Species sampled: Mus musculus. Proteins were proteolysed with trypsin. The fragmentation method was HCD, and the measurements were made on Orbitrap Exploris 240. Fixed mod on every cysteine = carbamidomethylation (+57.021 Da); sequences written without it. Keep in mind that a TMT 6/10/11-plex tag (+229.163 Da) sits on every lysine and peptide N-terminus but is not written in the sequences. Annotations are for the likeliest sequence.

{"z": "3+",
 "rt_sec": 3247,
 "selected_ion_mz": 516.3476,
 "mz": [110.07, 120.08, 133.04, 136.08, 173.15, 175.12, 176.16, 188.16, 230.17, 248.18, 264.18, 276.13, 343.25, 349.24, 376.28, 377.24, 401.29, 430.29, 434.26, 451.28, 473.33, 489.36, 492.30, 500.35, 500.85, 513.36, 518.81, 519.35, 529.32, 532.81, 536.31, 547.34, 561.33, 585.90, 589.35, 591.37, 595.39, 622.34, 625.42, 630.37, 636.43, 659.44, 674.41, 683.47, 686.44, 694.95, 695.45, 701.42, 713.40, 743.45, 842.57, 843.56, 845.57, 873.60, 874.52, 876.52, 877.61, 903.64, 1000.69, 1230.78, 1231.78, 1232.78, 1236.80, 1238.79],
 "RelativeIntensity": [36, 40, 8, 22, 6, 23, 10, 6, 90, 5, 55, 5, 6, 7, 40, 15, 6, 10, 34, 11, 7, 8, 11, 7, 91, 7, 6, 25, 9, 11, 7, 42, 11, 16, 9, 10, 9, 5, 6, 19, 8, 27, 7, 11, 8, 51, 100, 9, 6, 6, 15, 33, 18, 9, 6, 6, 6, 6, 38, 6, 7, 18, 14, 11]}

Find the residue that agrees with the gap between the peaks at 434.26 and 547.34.
The gap equals 113.08 and corresponds to leucine or isoleucine (L/I), which has a residue mass of 113.08.

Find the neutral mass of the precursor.
Mass (neutral) 1546.021 Da, computed as (m/z − 1.00728) × 3.

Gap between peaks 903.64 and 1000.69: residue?
The separation is 97.05, consistent with proline (P) at residue mass 97.05.

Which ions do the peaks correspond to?
y1 = 376.28 | y4 = 903.64 | y5 = 1000.69 | y5(2+) = 500.85 | y7(2+) = 585.90 | b1 = 377.24 | b2 = 434.26 | b3 = 547.34 | b5 = 701.42 | a1 = 349.24 | a3 = 519.35 | internal PGLK = 625.42 | imm(F) = 120.08 | tag ion = 230.17

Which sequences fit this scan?
FGIPGLKK (confident, 99%)

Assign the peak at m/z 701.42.
The signal at m/z 701.42 corresponds to b5, namely the first 5 residues (FGIPG), charge 1+.

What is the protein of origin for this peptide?
4-hydroxy-2-oxoglutarate aldolase, mitochondrial (Hoga1, Q9DCU9), residues 277 to 284.